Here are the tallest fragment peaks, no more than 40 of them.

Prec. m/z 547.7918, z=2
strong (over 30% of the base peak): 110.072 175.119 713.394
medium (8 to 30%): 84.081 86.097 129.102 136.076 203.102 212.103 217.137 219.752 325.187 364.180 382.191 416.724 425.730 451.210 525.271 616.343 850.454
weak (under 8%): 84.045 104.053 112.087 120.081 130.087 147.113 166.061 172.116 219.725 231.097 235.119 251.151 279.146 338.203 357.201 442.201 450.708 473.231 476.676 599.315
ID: MIHPNIVDR (prob. 99%)
PTMs: none | Elemental formula: C47H79N15O13S | Error: -1.1 ppm | Intensity explained: 71% | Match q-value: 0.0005 | Protein match: High molecular weight rhoptry protein 3 (RhopH3, Q8I395) | Precursor neutral mass: 1093.569 Da | Residues whose order the peaks leave open: M1-I2, N5-D8
Peak annotations: 175.119 y1 +R; 616.343 y5; 713.394 y6 +P; 357.201 y6^2; 850.454 y7 +H; 425.730 y7^2; 382.191 b3 +MIH; 599.315 y5-NH3; 416.724 y7-H2O^2; 364.180 b3-H2O; 217.137 a2; 212.103 internal-PN; 235.119 internal-HP; 251.151 internal-IH; 325.187 internal-PNI; 86.097 imm L/I; 104.053 imm M; 110.072 imm H; 112.087 imm R-NH3

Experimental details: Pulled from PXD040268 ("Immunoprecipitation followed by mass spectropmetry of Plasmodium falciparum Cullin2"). Sample source (organism): Plasmodium falciparum 3D7. Sample conditions: material: asexual blood-stage parasites (saponin-isolated); genotype: PfCullin-2-cDDHA knock-in (HA-tagged); treatment: bait PfCullin-2-HA; extract: anti-HA immunoprecipitate. Protease used: trypsin. The peptide ions were fragmented by HCD; the mass spectrometer was Q Exactive HF.